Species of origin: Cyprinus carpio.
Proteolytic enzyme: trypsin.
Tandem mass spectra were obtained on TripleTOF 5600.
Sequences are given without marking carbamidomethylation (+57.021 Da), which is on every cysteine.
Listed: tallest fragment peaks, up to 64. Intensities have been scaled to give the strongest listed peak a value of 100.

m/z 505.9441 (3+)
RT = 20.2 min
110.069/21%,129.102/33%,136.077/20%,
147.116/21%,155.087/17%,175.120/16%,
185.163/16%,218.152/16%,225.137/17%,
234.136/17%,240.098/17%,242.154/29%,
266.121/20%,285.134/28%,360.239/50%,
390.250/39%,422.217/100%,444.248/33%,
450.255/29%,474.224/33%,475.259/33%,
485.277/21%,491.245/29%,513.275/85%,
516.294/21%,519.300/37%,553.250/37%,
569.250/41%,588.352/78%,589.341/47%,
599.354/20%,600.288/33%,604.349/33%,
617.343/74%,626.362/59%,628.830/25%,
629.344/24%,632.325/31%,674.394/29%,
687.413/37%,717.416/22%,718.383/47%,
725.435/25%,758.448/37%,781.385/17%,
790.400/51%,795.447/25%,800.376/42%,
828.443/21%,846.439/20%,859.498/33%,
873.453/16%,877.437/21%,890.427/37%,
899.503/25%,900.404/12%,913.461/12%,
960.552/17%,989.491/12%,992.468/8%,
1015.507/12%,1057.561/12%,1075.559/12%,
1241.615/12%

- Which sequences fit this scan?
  {"LQQADTTAVLDGKR": 0.99}

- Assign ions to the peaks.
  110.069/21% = unknown,129.102/33% = unknown,136.077/20% = unknown,
147.116/21% = unknown,155.087/17% = unknown,175.120/16% = y1,
185.163/16% = unknown,218.152/16% = unknown,225.137/17% = unknown,
234.136/17% = unknown,240.098/17% = unknown,242.154/29% = b2,
266.121/20% = unknown,285.134/28% = unknown,360.239/50% = y3,
390.250/39% = unknown,422.217/100% = unknown,444.248/33% = unknown,
450.255/29% = unknown,474.224/33% = unknown,475.259/33% = y4,
485.277/21% = unknown,491.245/29% = unknown,513.275/85% = unknown,
516.294/21% = unknown,519.300/37% = unknown,553.250/37% = unknown,
569.250/41% = unknown,588.352/78% = y5,589.341/47% = unknown,
599.354/20% = unknown,600.288/33% = unknown,604.349/33% = unknown,
617.343/74% = unknown,626.362/59% = unknown,628.830/25% = y12-H2O^2,
629.344/24% = unknown,632.325/31% = unknown,674.394/29% = unknown,
687.413/37% = y6,717.416/22% = unknown,718.383/47% = unknown,
725.435/25% = unknown,758.448/37% = y7,781.385/17% = unknown,
790.400/51% = unknown,795.447/25% = unknown,800.376/42% = unknown,
828.443/21% = unknown,846.439/20% = unknown,859.498/33% = y8,
873.453/16% = unknown,877.437/21% = unknown,890.427/37% = unknown,
899.503/25% = unknown,900.404/12% = unknown,913.461/12% = unknown,
960.552/17% = y9,989.491/12% = unknown,992.468/8% = unknown,
1015.507/12% = unknown,1057.561/12% = y10-H2O,1075.559/12% = y10,
1241.615/12% = unknown